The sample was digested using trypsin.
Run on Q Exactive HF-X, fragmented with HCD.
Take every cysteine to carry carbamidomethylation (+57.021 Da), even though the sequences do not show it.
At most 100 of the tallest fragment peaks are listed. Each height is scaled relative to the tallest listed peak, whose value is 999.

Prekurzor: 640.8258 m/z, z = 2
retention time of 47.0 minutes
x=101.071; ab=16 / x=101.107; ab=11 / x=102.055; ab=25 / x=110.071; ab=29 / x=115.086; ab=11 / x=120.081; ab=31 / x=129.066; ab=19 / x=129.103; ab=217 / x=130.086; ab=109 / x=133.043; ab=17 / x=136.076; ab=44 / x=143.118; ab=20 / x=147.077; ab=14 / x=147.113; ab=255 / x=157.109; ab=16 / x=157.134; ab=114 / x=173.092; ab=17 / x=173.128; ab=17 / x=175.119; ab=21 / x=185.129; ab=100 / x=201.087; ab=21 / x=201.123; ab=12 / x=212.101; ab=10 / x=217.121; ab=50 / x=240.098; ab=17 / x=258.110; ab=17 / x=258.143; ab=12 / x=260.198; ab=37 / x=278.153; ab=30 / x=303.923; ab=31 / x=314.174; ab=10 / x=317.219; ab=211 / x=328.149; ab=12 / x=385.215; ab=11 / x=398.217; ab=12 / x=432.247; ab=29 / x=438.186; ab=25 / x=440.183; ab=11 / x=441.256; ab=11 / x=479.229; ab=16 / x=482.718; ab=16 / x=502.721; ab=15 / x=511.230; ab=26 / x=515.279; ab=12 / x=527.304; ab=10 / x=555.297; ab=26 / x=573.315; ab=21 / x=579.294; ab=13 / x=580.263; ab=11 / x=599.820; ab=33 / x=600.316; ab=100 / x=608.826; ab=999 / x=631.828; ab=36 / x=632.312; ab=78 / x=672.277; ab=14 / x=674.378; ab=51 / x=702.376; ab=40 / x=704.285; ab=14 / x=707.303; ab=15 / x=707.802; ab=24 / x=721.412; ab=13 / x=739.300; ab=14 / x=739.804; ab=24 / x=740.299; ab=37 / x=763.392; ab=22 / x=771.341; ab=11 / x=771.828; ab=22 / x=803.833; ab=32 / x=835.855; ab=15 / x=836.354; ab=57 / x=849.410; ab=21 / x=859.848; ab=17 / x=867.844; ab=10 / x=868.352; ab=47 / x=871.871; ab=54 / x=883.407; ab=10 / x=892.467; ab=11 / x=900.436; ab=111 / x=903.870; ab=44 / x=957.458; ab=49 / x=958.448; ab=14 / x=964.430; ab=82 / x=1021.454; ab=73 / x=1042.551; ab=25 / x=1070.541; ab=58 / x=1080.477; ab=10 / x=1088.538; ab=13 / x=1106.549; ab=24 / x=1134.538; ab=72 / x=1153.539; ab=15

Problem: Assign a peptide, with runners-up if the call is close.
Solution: RIGNNFM(ox)DGLK (99%)

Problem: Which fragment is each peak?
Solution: y(1) = 147.113, y(2) = 260.198, y(3) = 317.219, y(4) = 432.247, b(4) = 441.256, b(5) = 555.297, b(5)^2+ = 278.153, b(6) = 702.376, b(7) = 849.410, b(8) = 964.430, b(8)^2+ = 482.718, b(9) = 1021.454, b(9)^2+ = 511.230, b(10) = 1134.538, y(1)-H2O = 129.103, y(1)-NH3 = 130.086, y(5)-CH4SO = 515.279, y(10)-H2O = 1106.549, b(8)-CH4SO = 900.436, b(9)-CH4SO = 957.458, b(9)-NH3^2+ = 502.721, b(10)-CH4SO = 1070.541, a(5) = 527.304, a(6) = 674.378, parent-CH4SO^2+ = 608.826, parent-H2O^2+ = 631.828, parent-NH3^2+ = 632.312, Imm-K = 101.107, Imm-F = 120.081

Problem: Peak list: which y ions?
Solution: y1, y2, y3 and y4.

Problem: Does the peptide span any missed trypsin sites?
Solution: 1: after R1.